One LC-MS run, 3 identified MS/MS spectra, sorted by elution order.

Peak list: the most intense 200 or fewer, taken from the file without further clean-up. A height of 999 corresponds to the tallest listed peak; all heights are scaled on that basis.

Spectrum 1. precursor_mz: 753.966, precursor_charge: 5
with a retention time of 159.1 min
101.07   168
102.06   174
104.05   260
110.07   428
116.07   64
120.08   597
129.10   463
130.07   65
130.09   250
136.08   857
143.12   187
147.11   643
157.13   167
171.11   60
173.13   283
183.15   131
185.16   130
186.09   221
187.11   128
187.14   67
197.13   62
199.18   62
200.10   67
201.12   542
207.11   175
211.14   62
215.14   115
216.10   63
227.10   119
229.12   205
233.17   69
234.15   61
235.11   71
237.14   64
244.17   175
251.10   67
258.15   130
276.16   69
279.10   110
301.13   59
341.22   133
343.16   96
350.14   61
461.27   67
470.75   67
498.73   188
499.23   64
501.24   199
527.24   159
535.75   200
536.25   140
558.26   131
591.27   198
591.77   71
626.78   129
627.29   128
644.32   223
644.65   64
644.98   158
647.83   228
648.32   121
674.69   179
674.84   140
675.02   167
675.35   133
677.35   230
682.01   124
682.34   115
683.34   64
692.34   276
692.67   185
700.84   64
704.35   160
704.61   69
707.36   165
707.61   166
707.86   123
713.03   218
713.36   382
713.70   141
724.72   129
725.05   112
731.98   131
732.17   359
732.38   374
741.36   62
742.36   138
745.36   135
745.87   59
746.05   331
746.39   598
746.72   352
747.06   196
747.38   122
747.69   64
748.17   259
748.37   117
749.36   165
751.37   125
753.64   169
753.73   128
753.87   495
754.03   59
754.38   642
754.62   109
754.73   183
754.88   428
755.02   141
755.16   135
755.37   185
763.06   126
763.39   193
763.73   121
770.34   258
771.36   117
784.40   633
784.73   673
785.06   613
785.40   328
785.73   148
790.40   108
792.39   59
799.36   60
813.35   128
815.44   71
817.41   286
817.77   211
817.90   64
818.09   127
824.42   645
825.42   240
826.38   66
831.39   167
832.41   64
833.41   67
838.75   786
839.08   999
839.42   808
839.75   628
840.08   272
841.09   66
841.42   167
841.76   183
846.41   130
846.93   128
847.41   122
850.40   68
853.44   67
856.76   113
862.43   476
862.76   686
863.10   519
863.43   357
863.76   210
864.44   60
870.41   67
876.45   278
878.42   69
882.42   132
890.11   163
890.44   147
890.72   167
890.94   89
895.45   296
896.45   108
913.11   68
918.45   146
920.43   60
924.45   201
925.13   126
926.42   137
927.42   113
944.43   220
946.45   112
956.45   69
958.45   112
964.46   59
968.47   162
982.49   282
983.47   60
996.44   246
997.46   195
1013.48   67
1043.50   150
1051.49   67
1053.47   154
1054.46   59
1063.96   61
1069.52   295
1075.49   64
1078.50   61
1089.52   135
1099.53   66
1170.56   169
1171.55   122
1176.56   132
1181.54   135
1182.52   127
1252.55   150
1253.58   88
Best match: VTYHPDGPEGQAYDVDFTPPFRRINM(ox)VEELEK
Chance of being right: 90%
Share of listed intensity explained: 47%; Bond coverage: 16 of 31; Neutral mass: 3764.794 Da; Stretches of unproven order: V1-T2, Y3-H4, P5-G7, P8-E9, F17-I24, V27-L30
Peak annotations: immonium Q 101.07; immonium E 102.06; immonium M 104.05; immonium H 110.07; immonium F 120.08; y1-H2O+ 129.10; y2-NH3++ 130.07; y1-NH3+ 130.09; immonium Y 136.08; y1+ 147.11; a2+ 173.13; int. GQ 186.09; int. QA 200.10; b2+ 201.12; int. AY-CO 207.11; int. PE 227.10; int. VE 229.12; int. AY 235.11; int. YD-CO 251.10; y2-H2O+ 258.15; y2+ 276.16; int. YD 279.10; int. YH 301.13; int. AYD 350.14; b9++ 498.73; int. TYHP 499.23; b4+ 501.24; b10++ 527.24; b11++ 591.27; b11++ 13C 591.77; b12++ 626.78; b12++ 13C 627.29; y16+++ 674.69; y16+++ 13C 675.02; y16+++ 13C2 675.35; y17+++ 713.03; y17+++ 13C 713.36; y17+++ 13C2 713.70; y18+++ 746.05; y6+ 746.39; b7+ 770.34; y19+++ 784.40; y19+++ 13C 784.73; y19+++ 13C2 785.06; y19+++ 13C3 785.40; y20+++ 838.75; y20+++ 13C 839.08; y20+++ 13C2 839.42; y20+++ 13C3 839.75; y21+++ 862.43; y21+++ 13C 862.76; y21+++ 13C2 863.10; y21+++ 13C3 863.43; b24+++ 920.43; b25+++ 958.45; b9+ 996.44; b10+ 1053.47; b10+ 13C 1054.46; b11+ 1181.54; b12+ 1252.55

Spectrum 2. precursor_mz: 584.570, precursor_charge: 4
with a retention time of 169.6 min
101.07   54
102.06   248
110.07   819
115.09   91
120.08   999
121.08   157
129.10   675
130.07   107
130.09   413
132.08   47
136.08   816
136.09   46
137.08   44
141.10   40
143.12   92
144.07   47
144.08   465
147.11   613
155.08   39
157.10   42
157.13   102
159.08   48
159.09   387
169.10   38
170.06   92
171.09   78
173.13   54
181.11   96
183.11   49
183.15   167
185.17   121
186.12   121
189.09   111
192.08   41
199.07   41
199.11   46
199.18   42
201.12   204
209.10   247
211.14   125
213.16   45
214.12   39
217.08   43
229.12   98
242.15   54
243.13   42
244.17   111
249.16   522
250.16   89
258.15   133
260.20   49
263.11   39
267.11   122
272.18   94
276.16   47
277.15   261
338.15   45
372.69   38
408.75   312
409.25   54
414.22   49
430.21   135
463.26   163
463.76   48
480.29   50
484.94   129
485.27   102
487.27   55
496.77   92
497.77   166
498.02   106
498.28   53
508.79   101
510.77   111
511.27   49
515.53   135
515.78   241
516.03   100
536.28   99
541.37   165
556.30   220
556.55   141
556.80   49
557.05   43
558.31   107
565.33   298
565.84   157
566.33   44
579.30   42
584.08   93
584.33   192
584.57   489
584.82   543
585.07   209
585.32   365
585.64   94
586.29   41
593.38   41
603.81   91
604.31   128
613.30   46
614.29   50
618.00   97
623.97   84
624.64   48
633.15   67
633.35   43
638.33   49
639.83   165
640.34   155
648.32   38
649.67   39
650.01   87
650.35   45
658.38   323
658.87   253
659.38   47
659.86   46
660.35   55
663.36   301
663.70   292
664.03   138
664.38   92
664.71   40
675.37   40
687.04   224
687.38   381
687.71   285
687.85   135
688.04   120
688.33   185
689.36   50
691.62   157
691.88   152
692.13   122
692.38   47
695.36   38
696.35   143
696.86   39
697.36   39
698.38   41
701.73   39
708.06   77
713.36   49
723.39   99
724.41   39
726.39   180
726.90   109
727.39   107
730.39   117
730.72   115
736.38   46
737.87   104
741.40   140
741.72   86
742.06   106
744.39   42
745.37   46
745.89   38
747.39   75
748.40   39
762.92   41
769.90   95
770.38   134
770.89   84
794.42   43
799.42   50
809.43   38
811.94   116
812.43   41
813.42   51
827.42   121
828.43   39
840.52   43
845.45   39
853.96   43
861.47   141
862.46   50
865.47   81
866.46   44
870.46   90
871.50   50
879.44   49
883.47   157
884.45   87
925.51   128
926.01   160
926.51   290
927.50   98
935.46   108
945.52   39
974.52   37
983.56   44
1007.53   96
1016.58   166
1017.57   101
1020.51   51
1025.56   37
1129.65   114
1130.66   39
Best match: LYAHEVVAHWIAESRIAIEK
Chance of being right: 99%
Share of listed intensity explained: 59%; Bond coverage: 17 of 19; Neutral mass: 2334.251 Da; Stretches of unproven order: R15-A17
Peak annotations: immonium E 102.06; immonium H 110.07; y1-H2O+ 129.10; y2-NH3++ 130.07; y1-NH3+ 130.09; immonium Y 136.08; immonium Y 13C 137.08; y1+ 147.11; immonium W 159.09; int. AH-CO 181.11; int. ES-CO 189.09; int. ES-H2O 199.07; int. EV-CO 201.12; int. AH 209.10; int. ES 217.08; int. EV 229.12; int. IE 243.13; a2+ 249.16; a2+ 13C 250.16; y2-H2O+ 258.15; int. HE 267.11; y2+ 276.16; b2+ 277.15; int. AHE 338.15; y7++ 408.75; y7++ 13C 409.25; y12+++ 484.94; y17++++ 497.77; y17++++ 13C 498.02; y17++++ 13C2 498.28; y9++ 508.79; b9++ 510.77; b9++ 13C 511.27; y18++++ 515.53; y18++++ 13C 515.78; y18++++ 13C2 516.03; b14+++ 536.28; y19++++ 556.30; y19++++ 13C 556.55; y19++++ 13C2 556.80; y19++++ 13C3 557.05; y10++ 565.33; y10++ 13C 565.84; prec++++ 584.57; prec++++ 13C 584.82; prec++++ 13C2 585.07; prec++++ 13C3 585.32; b10++ 603.81; b10++ 13C 604.31; b5+ 614.29; b17+++ 649.67; y11++ 658.38; b11++ 660.35; y17+++ 663.36; y17+++ 13C 663.70; y17+++ 13C2 664.03; y18+++ 687.04; b18+++ 687.38; b18+++ 13C 687.71; b18+++ 13C2 688.04; b6-H2O+ 695.36; b6+ 713.36; y12++ 726.90; y12++ 13C 727.39; b19+++ 730.39; b19+++ 13C 730.72; y19+++ 741.40; b7-H2O+ 794.42; y14++ 811.94; b7+ 812.43; y15++ 861.47; b8-H2O+ 865.47; b8+ 883.47; y16++ 926.01; y16++ 13C 926.51; y8+ 945.52; y9+ 1016.58; b9+ 1020.51; y10+ 1129.65; y10+ 13C 1130.66

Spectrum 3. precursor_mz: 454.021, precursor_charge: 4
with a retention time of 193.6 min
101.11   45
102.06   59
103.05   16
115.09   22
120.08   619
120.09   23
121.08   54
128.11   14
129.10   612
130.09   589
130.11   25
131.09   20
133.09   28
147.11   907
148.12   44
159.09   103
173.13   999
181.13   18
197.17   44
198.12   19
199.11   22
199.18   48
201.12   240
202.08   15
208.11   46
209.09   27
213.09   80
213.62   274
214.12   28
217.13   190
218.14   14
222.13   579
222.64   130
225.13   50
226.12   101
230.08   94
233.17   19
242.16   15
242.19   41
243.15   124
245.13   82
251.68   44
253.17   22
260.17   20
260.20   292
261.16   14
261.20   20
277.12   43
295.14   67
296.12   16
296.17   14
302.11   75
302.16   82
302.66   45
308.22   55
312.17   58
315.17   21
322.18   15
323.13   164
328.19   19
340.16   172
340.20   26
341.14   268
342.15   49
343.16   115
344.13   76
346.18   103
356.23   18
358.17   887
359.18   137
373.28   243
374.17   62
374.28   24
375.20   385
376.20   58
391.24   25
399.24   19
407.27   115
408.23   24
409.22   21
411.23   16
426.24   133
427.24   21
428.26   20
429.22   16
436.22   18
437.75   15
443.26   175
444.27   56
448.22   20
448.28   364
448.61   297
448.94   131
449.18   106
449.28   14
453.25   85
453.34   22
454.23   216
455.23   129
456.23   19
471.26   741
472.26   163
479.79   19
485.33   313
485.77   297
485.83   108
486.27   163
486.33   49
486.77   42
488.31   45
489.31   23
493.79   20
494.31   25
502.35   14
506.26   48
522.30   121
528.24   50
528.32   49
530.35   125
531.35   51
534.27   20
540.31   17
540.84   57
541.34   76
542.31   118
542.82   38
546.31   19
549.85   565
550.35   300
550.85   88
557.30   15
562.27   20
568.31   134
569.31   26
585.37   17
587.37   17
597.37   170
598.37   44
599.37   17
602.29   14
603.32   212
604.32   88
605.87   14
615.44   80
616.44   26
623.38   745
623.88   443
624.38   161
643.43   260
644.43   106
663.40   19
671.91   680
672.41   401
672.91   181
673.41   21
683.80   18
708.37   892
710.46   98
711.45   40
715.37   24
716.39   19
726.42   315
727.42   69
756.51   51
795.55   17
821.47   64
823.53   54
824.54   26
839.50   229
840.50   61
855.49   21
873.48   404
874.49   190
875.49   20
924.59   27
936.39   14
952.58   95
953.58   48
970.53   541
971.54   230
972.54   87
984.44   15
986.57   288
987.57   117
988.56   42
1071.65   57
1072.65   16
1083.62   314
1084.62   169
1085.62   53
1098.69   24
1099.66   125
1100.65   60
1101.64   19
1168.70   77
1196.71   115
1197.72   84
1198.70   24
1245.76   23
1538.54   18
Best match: KNDIPFELRIVDLIK
Chance of being right: 99%
Share of listed intensity explained: 50%; Bond coverage: 10 of 14; Neutral mass: 1812.055 Da; Stretches of unproven order: K1-N2, L8-V11
Peak annotations: a1+ 101.11; immonium E 102.06; immonium F 120.08; immonium F 13C 121.08; y1-H2O+ 129.10; y1-NH3+ 130.09; y1-H2O+ 13C 130.11; y1-NH3+ 13C 131.09; y1+ 147.11; y1+ 13C 148.12; int. ND-CO 202.08; int. PF-CO 217.13; int. PF-CO 13C 218.14; b2-H2O+ 225.13; b2-NH3+ 226.12; int. ND 230.08; y2-H2O+ 242.19; b2+ 243.15; int. PF 245.13; y2+ 260.20; y2+ 13C 261.20; int. FE 277.12; int. IVD 328.19; b3-H2O+ 340.16; b3-NH3+ 341.14; b3-NH3+ 13C 342.15; int. NDI 343.16; b3+ 358.17; b3+ 13C 359.18; y3+ 373.28; int. PFE 374.17; y3+ 13C 374.28; int. ELR 399.24; a4+ 443.26; a4+ 13C 444.27; y11+++ 448.28; y11+++ 13C 448.61; y11+++ 13C2 448.94; y11+++ 13C3 449.28; b4+ 471.26; b4+ 13C 472.26; y8++ 485.33; y8++ 13C 485.83; y8++ 13C2 486.33; y4+ 488.31; y4+ 13C 489.31; a5+ 540.31; y9-H2O++ 540.84; y9-NH3++ 541.34; int. FELR 546.31; y9++ 549.85; y9++ 13C 550.35; y9++ 13C2 550.85; b5+ 568.31; b5+ 13C 569.31; y10++ 623.38; y10++ 13C 623.88; y10++ 13C2 624.38; y11-NH3++ 663.40; y11++ 671.91; y11++ 13C 672.41; y11++ 13C2 672.91; y11++ 13C3 673.41; b6+ 715.37; y9+ 1098.69; y10+ 1245.76

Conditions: Sampled organism(s): Homo sapiens. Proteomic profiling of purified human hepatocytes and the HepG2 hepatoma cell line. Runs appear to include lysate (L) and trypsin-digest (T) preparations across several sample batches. enzyme=trypsin. MS/MS fragmentation: HCD.